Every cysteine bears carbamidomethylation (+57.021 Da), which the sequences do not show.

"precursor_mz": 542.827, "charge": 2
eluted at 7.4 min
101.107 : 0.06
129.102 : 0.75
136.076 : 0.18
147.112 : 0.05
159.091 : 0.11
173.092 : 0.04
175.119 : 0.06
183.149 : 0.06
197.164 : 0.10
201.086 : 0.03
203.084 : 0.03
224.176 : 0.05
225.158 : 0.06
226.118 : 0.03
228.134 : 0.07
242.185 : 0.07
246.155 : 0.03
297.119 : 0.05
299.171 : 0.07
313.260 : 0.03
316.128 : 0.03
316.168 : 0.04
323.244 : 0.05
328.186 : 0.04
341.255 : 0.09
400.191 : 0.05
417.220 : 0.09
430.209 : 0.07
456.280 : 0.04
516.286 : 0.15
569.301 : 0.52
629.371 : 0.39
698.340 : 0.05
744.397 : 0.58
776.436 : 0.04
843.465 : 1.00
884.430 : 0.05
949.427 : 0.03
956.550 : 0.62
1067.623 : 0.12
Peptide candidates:
#1 KLVDLVNQR 99%
Share of listed intensity explained: 57%; Bonds covered: 7 of 8
Peaks accounted for:
| m/z | ion |
|---|---|
| 101.107 | a1 |
| 175.119 | y1 |
| 224.176 | b2-H2O |
| 225.158 | b2-NH3 |
| 242.185 | b2 |
| 313.260 | a3 |
| 323.244 | b3-H2O |
| 328.186 | internal LVD |
| 341.255 | b3 |
| 400.191 | y3-NH3 |
| 417.220 | y3 |
| 456.280 | b4 |
| 516.286 | y4 |
| 629.371 | y5 |
| 744.397 | y6 |
| 843.465 | y7 |
| 956.550 | y8 |

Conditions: The digestion used trypsin. The instrument was Orbitrap Fusion Lumos.